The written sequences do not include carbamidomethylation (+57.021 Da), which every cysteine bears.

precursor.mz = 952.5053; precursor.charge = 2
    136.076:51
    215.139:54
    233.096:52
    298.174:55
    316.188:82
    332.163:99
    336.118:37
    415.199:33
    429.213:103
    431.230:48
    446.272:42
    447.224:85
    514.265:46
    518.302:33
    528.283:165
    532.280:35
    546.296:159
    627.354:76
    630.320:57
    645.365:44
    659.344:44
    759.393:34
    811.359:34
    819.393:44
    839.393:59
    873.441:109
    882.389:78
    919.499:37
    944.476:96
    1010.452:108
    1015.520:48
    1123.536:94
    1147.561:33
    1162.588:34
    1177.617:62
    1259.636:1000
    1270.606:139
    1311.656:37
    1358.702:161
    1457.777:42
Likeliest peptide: TITMVVPFAAGGPTDTVAR, 0.99
Modifications: none
Formula: C84H138N22O26S
Precursor error: +4.6 ppm
Share of listed intensity explained: 73%
Backbone bonds with an ion: 11 of 18
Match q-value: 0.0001
Neutral mass: 1902.996 Da
Stretches of unproven order: T1-I2, P13-D15, T16-R19
Ion assignments:
- b2, 215.139
- internal TM, 233.096
- b3-H2O, 298.174
- b3, 316.188
- internal TMV, 332.163
- b4-H2O, 429.213
- internal TMVV, 431.230
- y4, 446.272
- b4, 447.224
- a5, 518.302
- b5-H2O, 528.283
- b5, 546.296
- b6-H2O, 627.354
- y13(2+), 630.320
- b6, 645.365
- y7, 759.393
- y9, 873.441
- y10, 944.476
- y11, 1015.520
- y12, 1162.588
- y13, 1259.636
- y14, 1358.702
- y15, 1457.777
Apparently also in the isolation window: ISYGDVFLQAEQEYSR/2 at m/z 952.95, with y6 811.359, y7 882.389, y8 1010.452, y9 1123.536, y10 1270.606

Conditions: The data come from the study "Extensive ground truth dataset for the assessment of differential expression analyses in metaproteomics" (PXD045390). The digesting enzyme was trypsin. Acquisition details: instrument Orbitrap Exploris 480, fragmentation HCD.